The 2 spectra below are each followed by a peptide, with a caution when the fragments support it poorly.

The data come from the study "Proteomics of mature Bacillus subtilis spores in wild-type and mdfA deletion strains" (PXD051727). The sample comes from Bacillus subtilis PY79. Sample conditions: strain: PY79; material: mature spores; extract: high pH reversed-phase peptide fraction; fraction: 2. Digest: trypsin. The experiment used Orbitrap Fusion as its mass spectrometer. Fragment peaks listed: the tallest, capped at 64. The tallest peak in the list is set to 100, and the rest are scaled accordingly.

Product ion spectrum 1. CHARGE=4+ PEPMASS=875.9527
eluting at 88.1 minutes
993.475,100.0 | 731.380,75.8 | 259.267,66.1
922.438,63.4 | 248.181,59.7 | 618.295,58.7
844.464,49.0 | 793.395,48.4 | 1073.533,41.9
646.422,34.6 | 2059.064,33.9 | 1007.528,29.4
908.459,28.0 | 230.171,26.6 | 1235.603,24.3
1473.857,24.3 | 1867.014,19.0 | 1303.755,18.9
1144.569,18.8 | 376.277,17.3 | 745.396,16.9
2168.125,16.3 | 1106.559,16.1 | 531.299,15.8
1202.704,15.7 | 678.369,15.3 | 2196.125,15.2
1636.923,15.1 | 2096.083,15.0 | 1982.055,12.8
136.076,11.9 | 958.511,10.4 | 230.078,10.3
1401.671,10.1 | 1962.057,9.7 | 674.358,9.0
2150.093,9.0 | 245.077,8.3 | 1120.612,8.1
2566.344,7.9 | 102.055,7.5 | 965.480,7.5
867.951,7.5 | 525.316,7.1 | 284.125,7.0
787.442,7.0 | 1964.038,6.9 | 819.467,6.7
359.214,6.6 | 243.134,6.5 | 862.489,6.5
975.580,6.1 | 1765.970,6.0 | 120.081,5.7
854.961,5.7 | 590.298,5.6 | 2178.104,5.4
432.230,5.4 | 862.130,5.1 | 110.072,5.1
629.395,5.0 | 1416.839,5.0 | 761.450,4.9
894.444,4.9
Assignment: [TMT6plex]-VSDFDEALEVANNTEYGLTGAVITN[Deamidated]NRK[TMT6plex] via the M+1 peak 35% / [TMT6plex]-VSDFDEALEVAN[Deamidated]NTEYGLTGAVITN[Deamidated]NRK[TMT6plex] 25% / [TMT6plex]-VSDFDEALEVANN[Deamidated]TEYGLTGAVITN[Deamidated]NRK[TMT6plex] 25%
Protein's organism: Bacillus subtilis
Peak assignments (first sequence): imm E at 102.055, imm F at 120.081, imm Y at 136.076, intact tag at 230.171, y1 at 376.277, b3 at 531.299, y3-NH3 at 629.395, y3 at 646.422, b4 at 678.369, y4 at 761.450, b5 at 793.395, y5 at 862.489, a6 at 894.444, b6 at 922.438, a7 at 965.480, y6 at 975.580, b7 at 993.475, b8 at 1106.559, y9 at 1202.704, b9 at 1235.603, y10 at 1303.755, y11 at 1416.839, y12 at 1473.857, y13 at 1636.923, y14 at 1765.970, y15 at 1867.014, y16-NH3 at 1964.038

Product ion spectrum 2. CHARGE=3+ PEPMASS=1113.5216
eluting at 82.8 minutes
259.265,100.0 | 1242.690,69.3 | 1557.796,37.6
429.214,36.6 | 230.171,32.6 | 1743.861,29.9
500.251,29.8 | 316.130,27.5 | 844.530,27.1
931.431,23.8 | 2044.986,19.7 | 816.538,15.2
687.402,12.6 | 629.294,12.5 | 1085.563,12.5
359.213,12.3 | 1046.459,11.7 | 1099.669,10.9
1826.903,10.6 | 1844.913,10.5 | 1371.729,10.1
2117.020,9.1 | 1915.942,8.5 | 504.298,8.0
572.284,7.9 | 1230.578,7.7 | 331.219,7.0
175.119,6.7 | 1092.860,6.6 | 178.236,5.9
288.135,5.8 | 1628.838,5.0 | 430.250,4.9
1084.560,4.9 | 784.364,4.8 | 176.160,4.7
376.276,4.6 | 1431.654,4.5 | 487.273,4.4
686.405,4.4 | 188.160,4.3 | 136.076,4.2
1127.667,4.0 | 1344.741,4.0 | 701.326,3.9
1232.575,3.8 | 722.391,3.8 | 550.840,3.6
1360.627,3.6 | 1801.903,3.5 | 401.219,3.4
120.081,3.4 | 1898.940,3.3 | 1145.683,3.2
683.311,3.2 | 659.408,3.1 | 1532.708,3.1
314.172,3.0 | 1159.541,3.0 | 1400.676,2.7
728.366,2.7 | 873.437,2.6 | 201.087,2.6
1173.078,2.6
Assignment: [TMT6plex]-EAGK[TMT6plex]PWN[Deamidated]EADADTAEAIDFM[Oxidation]EYYAR 99%
Mods: a TMT 6/10/11-plex tag on the N-terminus, a TMT 6/10/11-plex tag on K4, deamidation on N7 and oxidation on M20
Molecular formula: C142[13C]8H218N32[15N]2O50S
Protein's organism: Bacillus subtilis
Peak assignments: imm F at 120.081, imm Y at 136.076, y1 at 175.119, intact tag at 230.171, int. EAI at 314.172, a1 at 331.219, b1 at 359.213, b2 at 430.250, b3 at 487.273, y4 at 572.284, y5-H2O at 683.311, y5 at 701.326, y6-CH4SO at 784.364, a4 at 816.538, b4 at 844.530, y7-CH4SO at 931.431, y8-CH4SO at 1046.459, a6 at 1099.669, b6 at 1127.667, y9-CH4SO at 1159.541, y10-CH4SO at 1230.578, b7 at 1242.690, b8 at 1371.729, b10 at 1557.796, b11 at 1628.838, b12 at 1743.861, b13-H2O at 1826.903, b13 at 1844.913, b14 at 1915.942, b15 at 2044.986